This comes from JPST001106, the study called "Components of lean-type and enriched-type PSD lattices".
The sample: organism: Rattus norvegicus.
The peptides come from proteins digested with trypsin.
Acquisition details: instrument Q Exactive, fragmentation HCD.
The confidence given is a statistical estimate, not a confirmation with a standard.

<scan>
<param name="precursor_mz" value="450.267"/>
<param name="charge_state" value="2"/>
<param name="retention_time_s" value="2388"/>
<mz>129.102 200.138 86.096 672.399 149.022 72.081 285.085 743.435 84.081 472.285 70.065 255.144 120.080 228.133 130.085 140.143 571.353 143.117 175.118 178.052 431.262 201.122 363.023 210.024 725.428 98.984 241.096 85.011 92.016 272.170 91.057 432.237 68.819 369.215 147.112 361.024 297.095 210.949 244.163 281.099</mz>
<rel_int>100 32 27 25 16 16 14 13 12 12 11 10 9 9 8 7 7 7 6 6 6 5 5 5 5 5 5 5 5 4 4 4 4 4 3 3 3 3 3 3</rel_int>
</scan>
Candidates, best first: {"LTNVLSPR": "leaning", "LNTVLSPR": "doubtful"}
The order of two neighbouring residues is in doubt.
Matched peaks (best match):
175.118	y_1
272.170	y_2
472.285	y_4
571.353	y_5
255.144	y_2-NH3
228.133	y_4-NH3²⁺
70.065	imm P
72.081	imm V
86.096	imm L/I